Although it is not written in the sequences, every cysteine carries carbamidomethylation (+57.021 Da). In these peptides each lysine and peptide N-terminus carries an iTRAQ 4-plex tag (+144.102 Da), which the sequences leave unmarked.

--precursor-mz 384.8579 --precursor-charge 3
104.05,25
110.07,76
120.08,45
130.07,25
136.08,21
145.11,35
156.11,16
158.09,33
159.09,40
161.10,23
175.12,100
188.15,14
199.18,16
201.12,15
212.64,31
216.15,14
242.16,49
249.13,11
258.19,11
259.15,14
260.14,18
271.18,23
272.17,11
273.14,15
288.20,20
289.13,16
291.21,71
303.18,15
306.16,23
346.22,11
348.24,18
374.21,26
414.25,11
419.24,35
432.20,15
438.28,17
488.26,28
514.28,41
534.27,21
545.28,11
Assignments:
mz,ion
104.05,imm(M)
145.11,cleaved tag
158.09,y1-NH3
175.12,y1
188.15,a1
216.15,b1
289.13,y2-NH3
303.18,b2
306.16,y2
346.22,a3
374.21,b3
419.24,y3
488.26,b4
534.27,y4
Top hit: ASANMDLMR
Conf.: confident, 99%
Calculated mass: 1151.5549 Da; Precursor mass error: -2.6 ppm; Source protein: Cytosol aminopeptidase (Lap3, Q9CPY7); Taxon: Mus musculus; Measured neutral mass: 1151.552 Da; Order taken from the database: none

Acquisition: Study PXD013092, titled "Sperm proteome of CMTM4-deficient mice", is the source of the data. organism=Mus musculus. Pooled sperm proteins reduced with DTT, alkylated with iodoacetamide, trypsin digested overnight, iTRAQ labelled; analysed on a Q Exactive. Sample details: material: sperm; itraq mix: Cmtm4 knockout and wild type. For digestion, trypsin was used. Acquisition instrument: Q Exactive.